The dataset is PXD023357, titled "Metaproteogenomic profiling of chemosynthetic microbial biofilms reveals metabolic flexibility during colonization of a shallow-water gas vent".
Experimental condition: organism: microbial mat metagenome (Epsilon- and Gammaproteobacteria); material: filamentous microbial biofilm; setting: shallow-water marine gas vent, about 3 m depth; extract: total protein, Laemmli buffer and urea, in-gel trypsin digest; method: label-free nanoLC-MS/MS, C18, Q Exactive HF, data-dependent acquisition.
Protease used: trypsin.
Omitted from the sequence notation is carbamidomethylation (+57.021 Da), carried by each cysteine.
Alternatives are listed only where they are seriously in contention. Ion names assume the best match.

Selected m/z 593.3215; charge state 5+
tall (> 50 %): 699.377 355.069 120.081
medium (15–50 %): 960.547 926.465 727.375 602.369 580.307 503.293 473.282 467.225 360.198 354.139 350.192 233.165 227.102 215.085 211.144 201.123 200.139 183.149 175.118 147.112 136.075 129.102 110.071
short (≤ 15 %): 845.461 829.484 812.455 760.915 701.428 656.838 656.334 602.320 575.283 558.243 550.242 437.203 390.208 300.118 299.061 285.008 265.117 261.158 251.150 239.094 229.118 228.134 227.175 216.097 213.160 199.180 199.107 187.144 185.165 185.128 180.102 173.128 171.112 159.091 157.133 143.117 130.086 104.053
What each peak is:
175.118	y1 +R
360.198	y3 +QG
473.282	y4 +L
602.320	y5 +E
699.377	y6 +P
350.192	y6++
812.455	y7 +I
845.461	y15++
354.139	b3 +TDH
467.225	b4 +I
580.307	b5 +L
727.375	b6 +F
216.097	internal SAG
300.118	internal PSD
110.071	imm(H)
120.081	imm(F)
Proposed peptides:
* TDHILFISAGAFHLSKPSDLIPELQGR [0.80]
* TDHILFIASGAFHLSKPSDLIPELQGR [0.05]
Observed mass: 2961.571 Da